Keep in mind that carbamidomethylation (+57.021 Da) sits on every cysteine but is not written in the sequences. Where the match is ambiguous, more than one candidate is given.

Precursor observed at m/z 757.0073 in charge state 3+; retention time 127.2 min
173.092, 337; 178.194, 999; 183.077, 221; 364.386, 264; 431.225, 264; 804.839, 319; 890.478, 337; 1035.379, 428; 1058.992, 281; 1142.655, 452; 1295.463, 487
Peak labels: 1035.379 = y(8) | 1295.463 = y(10) +EM | 804.839 = y(13)²⁺ +TVL | 183.077 = b(2)-H2O | 173.092 = a(2)
Proposed peptide: EALYALTVLEMCMNHCGEK (uncertain, 60%); else none of these (uncertain, 40%)

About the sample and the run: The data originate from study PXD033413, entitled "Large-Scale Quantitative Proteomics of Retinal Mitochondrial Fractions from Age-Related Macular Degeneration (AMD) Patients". Sample species: Homo sapiens. Recorded for this sample: material: retinal pigment epithelium, organelle-enriched fraction; clinical group: no AMD (Minnesota Grading System stage 1). The protein sample was treated with trypsin for digestion. Acquired on Orbitrap Fusion Lumos.